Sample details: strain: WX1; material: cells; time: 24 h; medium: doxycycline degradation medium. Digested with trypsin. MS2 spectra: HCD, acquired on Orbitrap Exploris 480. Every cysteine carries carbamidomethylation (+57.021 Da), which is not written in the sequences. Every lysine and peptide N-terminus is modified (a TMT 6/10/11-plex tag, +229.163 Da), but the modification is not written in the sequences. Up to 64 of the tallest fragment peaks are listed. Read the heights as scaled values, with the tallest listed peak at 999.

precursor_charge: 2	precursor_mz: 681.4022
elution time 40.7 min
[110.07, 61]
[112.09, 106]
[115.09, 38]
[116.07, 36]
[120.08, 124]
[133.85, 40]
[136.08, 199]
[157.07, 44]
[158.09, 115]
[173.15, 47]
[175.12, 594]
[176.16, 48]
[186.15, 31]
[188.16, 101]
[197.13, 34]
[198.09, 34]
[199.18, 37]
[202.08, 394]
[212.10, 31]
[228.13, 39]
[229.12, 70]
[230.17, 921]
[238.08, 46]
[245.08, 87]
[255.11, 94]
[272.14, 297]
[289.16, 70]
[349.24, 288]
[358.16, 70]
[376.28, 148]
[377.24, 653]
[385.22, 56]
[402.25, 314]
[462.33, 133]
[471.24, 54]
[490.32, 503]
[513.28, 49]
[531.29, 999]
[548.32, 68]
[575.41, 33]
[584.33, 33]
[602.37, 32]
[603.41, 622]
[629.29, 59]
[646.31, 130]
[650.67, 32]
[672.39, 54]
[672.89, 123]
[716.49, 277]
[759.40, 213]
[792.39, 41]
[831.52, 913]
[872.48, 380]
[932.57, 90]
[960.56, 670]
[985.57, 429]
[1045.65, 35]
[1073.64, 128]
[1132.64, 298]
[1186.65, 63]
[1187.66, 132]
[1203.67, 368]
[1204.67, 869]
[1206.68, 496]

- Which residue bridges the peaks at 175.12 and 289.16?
  With a residue mass of 114.04, asparagine (N) matches the gap of 114.04.

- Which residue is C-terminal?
  R = arginine.

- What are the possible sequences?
  FILIDEINR (confident, 99%)

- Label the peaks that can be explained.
  531.29 is y4+, 230.17 is whole tag, 831.52 is b5+, 960.56 is b6+, 377.24 is b1+, 603.41 is b3+, 175.12 is y1+, 490.32 is b2+, 985.57 is y8+, 872.48 is y7+, 402.25 is y3+, 272.14 is y2-NH3+, 349.24 is a1+, 716.49 is b4+, 759.40 is y6+, 462.33 is a2+, 646.31 is y5+, 1073.64 is b7+, 120.08 is F immonium, 672.89 is p-NH3++, 158.09 is y1-NH3+, 112.09 is R-NH3 immonium, 932.57 is a6+, 245.08 is int. DE, 229.12 is int. ID, 358.16 is int. IDE, 289.16 is y2+, 629.29 is y5-NH3+, 385.22 is y3-NH3+, 471.24 is int. LIDE, 672.39 is p-H2O++, 513.28 is y4-H2O+, 228.13 is int. IN, 1045.65 is a7+, 575.41 is a3+

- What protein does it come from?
  MoxR family ATPase (EU348_11940, A0A411DNA2, Chryseobacterium indologenes), residues 131 to 139; it is shared, with other genes numbering 4.